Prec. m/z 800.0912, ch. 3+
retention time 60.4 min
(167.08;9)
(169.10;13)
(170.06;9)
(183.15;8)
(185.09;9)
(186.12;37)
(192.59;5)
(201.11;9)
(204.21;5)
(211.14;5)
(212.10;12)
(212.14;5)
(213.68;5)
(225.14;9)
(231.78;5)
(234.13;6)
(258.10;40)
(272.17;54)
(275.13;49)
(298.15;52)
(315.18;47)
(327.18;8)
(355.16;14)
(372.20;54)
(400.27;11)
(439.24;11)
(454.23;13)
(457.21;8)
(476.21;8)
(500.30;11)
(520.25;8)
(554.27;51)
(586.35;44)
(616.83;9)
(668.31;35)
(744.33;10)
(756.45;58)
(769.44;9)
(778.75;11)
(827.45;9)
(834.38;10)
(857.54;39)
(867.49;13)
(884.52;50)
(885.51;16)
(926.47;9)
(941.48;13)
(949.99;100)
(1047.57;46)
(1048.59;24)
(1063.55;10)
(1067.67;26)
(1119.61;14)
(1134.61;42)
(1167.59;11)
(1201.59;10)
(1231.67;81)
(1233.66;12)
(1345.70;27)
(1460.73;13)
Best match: GKWKPPMIDNPSYQGIWKPR
ID confidence: 99%
Close rivals: none close
Modified residues: none
Precursor mass error: +4.2 ppm
From protein: Calnexin (CANX, P27824)
Residues: 381-400
Taxon: Homo sapiens
Observed mass: 2397.252 Da
Residues the ladder does not order: G1-K2, P5-I8, G15-I16, P19-R20
Identified fragments: y(2) = 272.17 | y(3) = 400.27 | y(4) = 586.35 | y(6) = 756.45 | y(7) = 884.52 | y(8) = 1047.57 | y(9) = 1134.61 | y(10) = 1231.67 | y(11) = 1345.70 | y(12) = 1460.73 | y(16)++ = 949.99 | b(2) = 186.12 | b(3) = 372.20 | b(4) = 500.30 | b(10) = 1167.59 | y(7)-NH3 = 867.49 | y(16)-NH3++ = 941.48 | b(2)-NH3 = 169.10 | int. PS-H2O = 167.08 | int. PS = 185.09 | int. NP = 212.10 | int. KW = 315.18 | int. PSYQ = 476.21 | int. PPMIDN = 668.31

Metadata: In terms of species, the sample is from Homo sapiens. Recorded for this sample: material: cultured colon cancer cells; method: Q Exactive LC-MS/MS. The proteins underwent trypsin digestion. Fragmentation was done with HCD.